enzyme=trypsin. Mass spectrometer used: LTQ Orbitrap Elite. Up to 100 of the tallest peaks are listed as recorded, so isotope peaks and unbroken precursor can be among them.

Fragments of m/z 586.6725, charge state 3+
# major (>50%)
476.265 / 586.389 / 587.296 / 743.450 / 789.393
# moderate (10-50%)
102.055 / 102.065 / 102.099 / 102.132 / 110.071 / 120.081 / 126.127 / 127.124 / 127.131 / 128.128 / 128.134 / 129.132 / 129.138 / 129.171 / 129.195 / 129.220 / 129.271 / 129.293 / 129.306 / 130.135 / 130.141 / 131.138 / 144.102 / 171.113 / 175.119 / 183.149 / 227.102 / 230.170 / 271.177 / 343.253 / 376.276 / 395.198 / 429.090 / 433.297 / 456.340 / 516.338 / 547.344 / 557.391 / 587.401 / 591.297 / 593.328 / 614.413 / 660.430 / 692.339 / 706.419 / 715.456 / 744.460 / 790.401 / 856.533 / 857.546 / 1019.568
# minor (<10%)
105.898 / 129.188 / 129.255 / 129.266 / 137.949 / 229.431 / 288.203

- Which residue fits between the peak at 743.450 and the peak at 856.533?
  A residue mass of 113.084, that of leucine or isoleucine (L/I), matches the observed gap of 113.083.

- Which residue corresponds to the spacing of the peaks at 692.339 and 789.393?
  The gap amounts to 97.054; the matching residue is proline (P) at residue mass 97.053.

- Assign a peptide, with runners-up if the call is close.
  1. [+229.1629]-LLTGELLPTDGMIR | 99%

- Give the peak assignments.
  b5 (743.45), y7 (789.39), y4 (476.27), cleaved tag (230.17), reporter (130.14), b6 (856.53), reporter (129.13), y1 (175.12), reporter (128.13), reporter (127.12), reporter (131.14), y6 (692.34), a5 (715.46), reporter (130.14), b5 iso1 (744.46), b4 (614.41), reporter (129.14), y7 iso1 (790.40), reporter (127.13), y2-NH3 (271.18), reporter (128.13), reporter (126.13), b3 (557.39), y5 (591.30), b2 (456.34), b1 (343.25), imm. E (102.06), y7++ (395.20), y2 (288.20)

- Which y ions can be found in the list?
  y1, y2, y4, y5, y6 and y7.

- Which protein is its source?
  ATP binding cassette subfamily F member 2 (Abcf2, A0A096MIV5), residues 446 to 459; it is shared, with other genes numbering 1.

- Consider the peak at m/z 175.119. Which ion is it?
  m/z: 175.119 | Ion: y1 | Description: the last residue (R), charge 1+

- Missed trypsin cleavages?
  None were missed.